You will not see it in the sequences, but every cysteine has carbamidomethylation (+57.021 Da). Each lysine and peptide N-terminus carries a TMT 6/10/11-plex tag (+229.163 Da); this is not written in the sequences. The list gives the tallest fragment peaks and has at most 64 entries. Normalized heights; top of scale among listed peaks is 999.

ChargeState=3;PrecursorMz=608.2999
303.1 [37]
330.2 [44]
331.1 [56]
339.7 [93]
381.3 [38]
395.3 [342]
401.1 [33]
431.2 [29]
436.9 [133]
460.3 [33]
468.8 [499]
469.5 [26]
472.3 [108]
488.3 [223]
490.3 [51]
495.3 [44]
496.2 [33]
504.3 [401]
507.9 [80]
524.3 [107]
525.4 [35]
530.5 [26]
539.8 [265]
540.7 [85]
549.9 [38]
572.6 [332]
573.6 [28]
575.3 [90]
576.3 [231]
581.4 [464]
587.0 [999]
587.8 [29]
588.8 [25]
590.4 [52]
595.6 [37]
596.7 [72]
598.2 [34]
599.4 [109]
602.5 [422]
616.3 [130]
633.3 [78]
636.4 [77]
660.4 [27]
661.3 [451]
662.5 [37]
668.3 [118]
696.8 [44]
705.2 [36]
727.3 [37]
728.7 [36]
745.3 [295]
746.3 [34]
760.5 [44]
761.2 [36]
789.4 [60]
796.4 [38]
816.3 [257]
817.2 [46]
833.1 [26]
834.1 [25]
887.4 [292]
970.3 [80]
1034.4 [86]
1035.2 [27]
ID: FFHQM(+15.99)AAEQGQAGR
Match confidence: 0.99
Calculated mass: 1821.8783 Da | Precursor error: -0.3 ppm | Explained intensity: 60% | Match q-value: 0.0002 | Protein match: Proline dehydrogenase 1, mitochondrial (Prodh, Q9WU79) | Protein positions: 256-269 | Protein's organism: Mus musculus | Observed mass: 1821.878 Da
Matched peaks:
* 303.1 = y3
* 331.1 = b3(2+)
* 395.3 = b4(2+)
* 431.2 = y4
* 468.8 = b5(2+)
* 488.3 = y5
* 504.3 = b6(2+)
* 524.3 = b2
* 525.4 = b2+i
* 539.8 = b7(2+)
* 581.4 = y11(2+)
* 598.2 = y6-H2O
* 602.5 = precursor-H2O(3+)
* 616.3 = y6
* 633.3 = a3
* 661.3 = b3
* 662.5 = b3+i
* 668.3 = b9(2+)
* 696.8 = b10(2+)
* 727.3 = y7-H2O
* 745.3 = y7
* 746.3 = y7+i
* 789.4 = b4
* 796.4 = b12(2+)
* 816.3 = y8
* 817.2 = y8+i
* 887.4 = y9
* 1034.4 = y10
* 1035.2 = y10+i

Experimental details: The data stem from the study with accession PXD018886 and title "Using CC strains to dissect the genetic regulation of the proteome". Species: Mus musculus. Recorded for this sample: material: liver; strain: Collaborative Cross inbred strains (mixed); mixed: 10 Collaborative Cross mice of both sexes plus pooled reference channel. Digested with trypsin. Run on Orbitrap Fusion Lumos, fragmented with CID. Fragments were measured at unit resolution, so match them within 0.5 m/z.